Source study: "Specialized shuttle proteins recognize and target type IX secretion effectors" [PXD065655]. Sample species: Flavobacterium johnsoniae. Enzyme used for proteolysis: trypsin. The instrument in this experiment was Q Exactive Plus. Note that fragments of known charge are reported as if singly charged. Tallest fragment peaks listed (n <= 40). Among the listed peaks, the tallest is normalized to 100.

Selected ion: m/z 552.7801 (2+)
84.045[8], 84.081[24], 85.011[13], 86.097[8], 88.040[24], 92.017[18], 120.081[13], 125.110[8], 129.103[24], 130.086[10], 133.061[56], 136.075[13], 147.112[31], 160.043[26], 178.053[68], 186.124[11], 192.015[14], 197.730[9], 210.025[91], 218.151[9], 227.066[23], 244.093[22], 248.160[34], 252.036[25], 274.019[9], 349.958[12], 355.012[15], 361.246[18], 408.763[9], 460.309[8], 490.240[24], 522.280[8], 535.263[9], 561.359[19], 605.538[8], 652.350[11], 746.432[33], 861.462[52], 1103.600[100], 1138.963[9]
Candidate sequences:
* DQDGQTVITK 0.99
Modifications: none
Molecular formula: C45H77N13O19
Calculated mass: 1103.5459 Da
Precursor error: -0.2 ppm
Matched intensity: 36%
Backbone bonds with an ion: 7 of 9
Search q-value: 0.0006
Neutral mass: 1103.546 Da
Stretches of unproven order: D1-Q2, G4-Q5
Annotated peaks: 84.045: imm(Q-NH3); 84.081: imm(K-NH3); 86.097: imm(L/I); 88.040: a1; 129.103: y1-H2O; 130.086: y1-NH3; 147.112: y1; 227.066: b2-NH3; 244.093: b2; 248.160: y2; 361.246: y3; 460.309: y4; 561.359: y5; 746.432: y7; 861.462: y8